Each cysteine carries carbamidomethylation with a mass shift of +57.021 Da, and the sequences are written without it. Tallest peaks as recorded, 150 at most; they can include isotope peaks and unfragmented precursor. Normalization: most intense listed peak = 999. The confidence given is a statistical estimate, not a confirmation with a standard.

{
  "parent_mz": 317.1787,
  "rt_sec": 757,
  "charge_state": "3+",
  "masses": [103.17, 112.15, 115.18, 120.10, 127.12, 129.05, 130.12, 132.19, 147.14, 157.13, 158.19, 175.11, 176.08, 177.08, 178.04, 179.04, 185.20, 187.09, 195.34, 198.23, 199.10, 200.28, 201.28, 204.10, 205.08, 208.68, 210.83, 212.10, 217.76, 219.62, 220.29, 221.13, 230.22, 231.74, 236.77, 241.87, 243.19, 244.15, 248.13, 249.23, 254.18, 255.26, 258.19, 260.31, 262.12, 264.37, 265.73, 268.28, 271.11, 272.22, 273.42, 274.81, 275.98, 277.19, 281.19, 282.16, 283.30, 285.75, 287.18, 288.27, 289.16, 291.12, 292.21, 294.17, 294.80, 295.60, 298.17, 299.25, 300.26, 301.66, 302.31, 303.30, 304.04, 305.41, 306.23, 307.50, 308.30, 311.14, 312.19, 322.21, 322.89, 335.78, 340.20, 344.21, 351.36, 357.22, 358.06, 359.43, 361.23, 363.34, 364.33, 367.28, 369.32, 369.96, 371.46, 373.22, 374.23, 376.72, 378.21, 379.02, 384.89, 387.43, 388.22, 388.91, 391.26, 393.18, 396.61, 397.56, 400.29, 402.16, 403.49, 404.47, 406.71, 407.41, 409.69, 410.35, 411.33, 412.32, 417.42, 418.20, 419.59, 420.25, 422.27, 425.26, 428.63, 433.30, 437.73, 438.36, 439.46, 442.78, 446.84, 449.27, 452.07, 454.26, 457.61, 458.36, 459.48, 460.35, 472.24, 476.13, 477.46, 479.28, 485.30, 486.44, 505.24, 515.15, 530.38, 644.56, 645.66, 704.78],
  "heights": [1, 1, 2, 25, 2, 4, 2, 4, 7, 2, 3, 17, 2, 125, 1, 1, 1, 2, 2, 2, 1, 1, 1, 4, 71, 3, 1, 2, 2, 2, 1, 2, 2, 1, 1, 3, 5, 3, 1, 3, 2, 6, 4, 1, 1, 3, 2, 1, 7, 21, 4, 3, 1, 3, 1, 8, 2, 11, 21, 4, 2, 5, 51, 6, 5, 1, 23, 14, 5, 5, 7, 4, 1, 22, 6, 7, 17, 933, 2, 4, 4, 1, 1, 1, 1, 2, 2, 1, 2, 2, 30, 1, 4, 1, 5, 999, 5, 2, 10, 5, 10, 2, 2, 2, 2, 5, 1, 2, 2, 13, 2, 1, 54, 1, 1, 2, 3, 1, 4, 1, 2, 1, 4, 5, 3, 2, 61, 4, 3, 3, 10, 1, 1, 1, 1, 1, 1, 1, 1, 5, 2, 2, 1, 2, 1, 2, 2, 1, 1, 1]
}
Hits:
1) GFTNINRK 0.80
2) something unlisted 0.20
Observed mass: 948.514 Da
Fragment matches:
y6++	373.22
parent-H2O+++	311.14
a2	177.08
b2	205.08
y7-H2O++	437.73
y6-H2O++	364.33
Imm-F	120.10

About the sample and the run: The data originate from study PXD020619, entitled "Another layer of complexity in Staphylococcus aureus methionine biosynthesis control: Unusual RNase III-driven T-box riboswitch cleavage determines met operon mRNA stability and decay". The analysed material came from Staphylococcus aureus subsp. aureus str. Newman. Sample details: strain: Newman; material: cells; medium: chemically defined medium without methionine; treatment: methionine addition after methionine deprivation; dose: 10 mM methionine; time: 60 min after methionine addition; method: Orbitrap Elite, label-free. Enzyme used for proteolysis: trypsin. Fragmented by CID. Fragment tolerance: 0.5 m/z.